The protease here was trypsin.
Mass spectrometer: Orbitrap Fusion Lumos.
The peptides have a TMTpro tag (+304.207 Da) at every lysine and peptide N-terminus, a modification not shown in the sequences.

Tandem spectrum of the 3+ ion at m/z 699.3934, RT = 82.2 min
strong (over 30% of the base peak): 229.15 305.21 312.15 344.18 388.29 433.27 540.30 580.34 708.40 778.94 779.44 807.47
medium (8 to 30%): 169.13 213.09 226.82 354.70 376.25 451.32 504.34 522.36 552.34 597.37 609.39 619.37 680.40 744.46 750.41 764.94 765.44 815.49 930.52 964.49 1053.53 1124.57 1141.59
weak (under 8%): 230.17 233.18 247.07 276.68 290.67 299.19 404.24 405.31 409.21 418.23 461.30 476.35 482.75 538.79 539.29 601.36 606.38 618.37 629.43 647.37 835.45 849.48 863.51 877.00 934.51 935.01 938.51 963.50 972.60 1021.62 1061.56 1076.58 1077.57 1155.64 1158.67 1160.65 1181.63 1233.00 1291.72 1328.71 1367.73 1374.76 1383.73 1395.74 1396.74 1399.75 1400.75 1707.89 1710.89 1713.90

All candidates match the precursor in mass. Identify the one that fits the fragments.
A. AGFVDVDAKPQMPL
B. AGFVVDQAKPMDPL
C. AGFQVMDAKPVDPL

AGFQVMDAKPVDPL, listed as C. b and y ions matched: 5 for A, 7 for B and 16 for C.

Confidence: high
Peak identities:
- internal DP, 213.09
- y2, 229.15
- internal MD, 247.07
- cleaved tag, 305.21
- internal PVD, 312.15
- y3, 344.18
- b1, 376.25
- internal PVDP, 409.21
- b2, 433.27
- internal AK-CO, 476.35
- internal AK, 504.34
- y5, 540.30
- a3, 552.34
- b3, 580.34
- internal DAK, 619.37
- internal KPV, 629.43
- a4, 680.40
- b4, 708.40
- internal KPVD, 744.46
- y11-NH3++, 750.41
- b9++, 778.94
- b9++ isotope, 779.44
- b5, 807.47
- b11++, 877.00
- b12++, 934.51
- b12++ isotope, 935.01
- b6, 938.51
- y6, 972.60
- b7, 1053.53
- b8, 1124.57
- y8, 1158.67
Looks chimeric with: SLTNDQIVEALSAK, 3+, precursor 699.74. Ions: y1 451.32, y2 522.36, b3 606.38, y3 609.39, b5 835.45, b6 963.50, y7 1021.62, b7 1076.58